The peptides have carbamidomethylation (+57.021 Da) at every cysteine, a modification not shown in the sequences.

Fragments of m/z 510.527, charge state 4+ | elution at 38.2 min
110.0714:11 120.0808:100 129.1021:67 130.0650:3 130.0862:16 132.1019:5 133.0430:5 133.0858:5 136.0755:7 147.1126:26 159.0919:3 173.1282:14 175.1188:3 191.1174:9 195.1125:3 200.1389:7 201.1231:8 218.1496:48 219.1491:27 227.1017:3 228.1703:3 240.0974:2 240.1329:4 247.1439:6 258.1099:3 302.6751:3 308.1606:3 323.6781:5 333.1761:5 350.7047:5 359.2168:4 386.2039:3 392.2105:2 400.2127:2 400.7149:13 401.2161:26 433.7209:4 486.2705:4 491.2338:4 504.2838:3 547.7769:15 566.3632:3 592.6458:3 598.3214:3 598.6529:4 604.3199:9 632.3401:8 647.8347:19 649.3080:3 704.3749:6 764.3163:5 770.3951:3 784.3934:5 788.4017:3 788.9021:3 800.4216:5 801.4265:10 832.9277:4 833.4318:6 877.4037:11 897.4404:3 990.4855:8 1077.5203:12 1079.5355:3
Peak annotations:
120.08 → F immonium
129.10 → y1-H2O
130.09 → y1-NH3
147.11 → y1
200.14 → y2-H2O
201.12 → y2-NH3
218.15 → y2
219.15 → a2
228.17 → internal-VK
240.10 → internal-EQ-H2O
247.14 → b2
258.11 → internal-EQ
308.16 → b5-NH3(2+)
333.18 → y3
386.20 → internal-KEQ
433.72 → y7(2+)
486.27 → b4-H2O
491.23 → y8(2+)
504.28 → b4
547.78 → y9(2+)
598.32 → y15(3+)
598.65 → y15(3+) isotope
604.32 → y10(2+)
632.34 → b5
647.83 → y11(2+)
704.37 → y12(2+)
832.93 → y14(2+)
833.43 → y14(2+) isotope
1077.52 → y9-NH3
Likeliest peptide: FVKEQLSLLDRFTEDAK - 99%
Mods: none
Molecular formula: C92H147N23O29
Intensity explained: 68%
Bond coverage: 12 of 16
Protein match: Alpha-1-antichymotrypsin (SERPINA3, P01011)
Species: Homo sapiens
Order taken from the database: F1-V2, R11-E14

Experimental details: The origin of the sample is Homo sapiens. Sample conditions: material: urine; clinical group: healthy; extract: protein fraction (ultrafiltration retentate, digested); fraction: fraction 7-9; method: LC-MS/MS, Q Exactive. The fragments were produced by HCD.